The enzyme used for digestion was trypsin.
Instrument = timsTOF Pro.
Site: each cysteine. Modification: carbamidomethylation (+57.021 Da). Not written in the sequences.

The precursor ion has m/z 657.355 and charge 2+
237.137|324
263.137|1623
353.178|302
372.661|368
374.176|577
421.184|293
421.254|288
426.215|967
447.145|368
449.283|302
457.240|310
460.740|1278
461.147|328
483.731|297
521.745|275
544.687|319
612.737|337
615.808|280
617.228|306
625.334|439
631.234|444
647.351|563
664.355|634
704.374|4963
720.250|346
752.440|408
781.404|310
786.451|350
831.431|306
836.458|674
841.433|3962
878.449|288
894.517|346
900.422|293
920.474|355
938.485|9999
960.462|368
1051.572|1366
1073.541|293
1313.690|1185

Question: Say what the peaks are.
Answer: y3 at 421.184; y5 at 647.351; y6 at 704.374; y7 at 841.433; y8 at 938.485; y9 at 1051.572; b2 at 263.137; y8-H2O at 920.474; y8-H2O(2+) at 460.740; internal HGLI at 421.254

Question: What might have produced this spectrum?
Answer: VYIPHGLIMDR (near certain, 99%)

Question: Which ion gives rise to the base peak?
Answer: mz=938.485; ion=y8; description=the last 8 residues (PHGLIMDR), charge 1+

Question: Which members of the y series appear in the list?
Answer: y3, y5, y6, y7, y8 and y9.